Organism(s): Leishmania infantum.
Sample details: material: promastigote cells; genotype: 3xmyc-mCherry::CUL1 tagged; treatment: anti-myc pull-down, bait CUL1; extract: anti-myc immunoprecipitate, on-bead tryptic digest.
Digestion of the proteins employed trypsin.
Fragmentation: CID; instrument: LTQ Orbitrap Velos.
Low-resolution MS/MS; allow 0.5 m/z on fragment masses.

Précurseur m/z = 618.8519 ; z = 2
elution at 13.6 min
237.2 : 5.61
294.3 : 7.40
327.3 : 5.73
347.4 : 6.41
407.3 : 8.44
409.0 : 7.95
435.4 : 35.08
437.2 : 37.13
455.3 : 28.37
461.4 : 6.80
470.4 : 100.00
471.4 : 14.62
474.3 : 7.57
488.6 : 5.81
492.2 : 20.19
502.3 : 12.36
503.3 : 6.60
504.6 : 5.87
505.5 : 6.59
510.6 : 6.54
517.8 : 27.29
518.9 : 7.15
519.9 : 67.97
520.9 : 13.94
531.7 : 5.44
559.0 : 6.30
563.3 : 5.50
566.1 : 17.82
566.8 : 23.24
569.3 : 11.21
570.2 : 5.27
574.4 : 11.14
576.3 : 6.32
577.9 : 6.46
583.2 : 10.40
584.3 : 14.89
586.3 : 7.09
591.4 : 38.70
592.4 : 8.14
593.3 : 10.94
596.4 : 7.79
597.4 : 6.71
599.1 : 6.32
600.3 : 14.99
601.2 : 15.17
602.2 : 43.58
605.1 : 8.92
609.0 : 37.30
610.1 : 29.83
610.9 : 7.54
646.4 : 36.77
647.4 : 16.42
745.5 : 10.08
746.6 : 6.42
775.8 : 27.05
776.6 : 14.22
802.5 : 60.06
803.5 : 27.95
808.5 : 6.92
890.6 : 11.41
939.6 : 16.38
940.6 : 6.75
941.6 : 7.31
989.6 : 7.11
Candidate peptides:
- VVVHGVPSDVTK (confidence 99%)
PTMs: none | Theoretical neutral mass: 1235.6874 Da | Intensity explained: 46% | Bonds covered: 8 of 11 | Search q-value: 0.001 | From protein: RNA-binding_protein_-_putative (LINF_270028100, A0A6L0XM44) | Position in protein: 244-255 | Neutral mass: 1235.689 Da
Peak annotations:
347.4: y3
407.3: a4
435.4: b4
470.4: y9(2+)
474.3: b5-H2O
492.2: b5
519.9: y10(2+)
569.3: y11(2+)
591.4: b6
592.4: b6 M+1
646.4: y6
647.4: y6 M+1
745.5: y7
802.5: y8
803.5: y8 M+1
890.6: b9
939.6: y9
940.6: y9 M+1
989.6: b10